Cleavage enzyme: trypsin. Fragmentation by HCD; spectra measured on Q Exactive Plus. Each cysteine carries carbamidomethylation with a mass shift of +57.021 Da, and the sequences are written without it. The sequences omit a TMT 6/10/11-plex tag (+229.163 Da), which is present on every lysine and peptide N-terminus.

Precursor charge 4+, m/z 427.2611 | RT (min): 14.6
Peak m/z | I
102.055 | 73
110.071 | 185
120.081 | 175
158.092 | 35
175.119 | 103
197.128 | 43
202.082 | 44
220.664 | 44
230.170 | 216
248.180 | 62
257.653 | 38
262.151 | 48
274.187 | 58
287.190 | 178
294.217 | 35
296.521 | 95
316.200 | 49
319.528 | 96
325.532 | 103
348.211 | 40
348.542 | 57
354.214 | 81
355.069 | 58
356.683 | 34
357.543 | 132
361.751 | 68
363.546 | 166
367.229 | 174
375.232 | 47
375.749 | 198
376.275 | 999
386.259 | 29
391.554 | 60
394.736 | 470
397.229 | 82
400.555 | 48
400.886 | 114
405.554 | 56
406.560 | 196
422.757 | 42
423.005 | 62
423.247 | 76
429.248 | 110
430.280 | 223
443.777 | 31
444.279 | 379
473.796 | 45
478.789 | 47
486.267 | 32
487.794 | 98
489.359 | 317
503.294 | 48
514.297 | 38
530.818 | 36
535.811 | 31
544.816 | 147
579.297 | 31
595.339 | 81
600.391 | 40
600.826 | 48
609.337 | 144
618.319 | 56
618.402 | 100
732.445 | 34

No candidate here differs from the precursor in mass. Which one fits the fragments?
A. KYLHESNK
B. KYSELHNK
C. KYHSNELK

It is C, KYHSNELK. Match counts for b and y ions: 3 for A, 3 for B and 14 for C.

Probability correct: 99%
Interpreted peaks: imm E (102.055) | imm H (110.071) | int SN (202.082) | tag ion (230.170) | b1^2+ (294.217) | b3^3+ (296.521) | b4^3+ (325.532) | b5^3+ (363.546) | b2^2+ (375.749) | y1 (376.275) | b6^3+ (406.560) | p-H2O^4+ (422.757) | p-NH3^4+ (423.005) | b3^2+ (444.279) | b4-H2O^2+ (478.789) | b4^2+ (487.794) | y2 (489.359) | b5-H2O^2+ (535.811) | b5^2+ (544.816) | y3-H2O (600.391) | b6-NH3^2+ (600.826) | b6^2+ (609.337) | y3 (618.402) | y4 (732.445)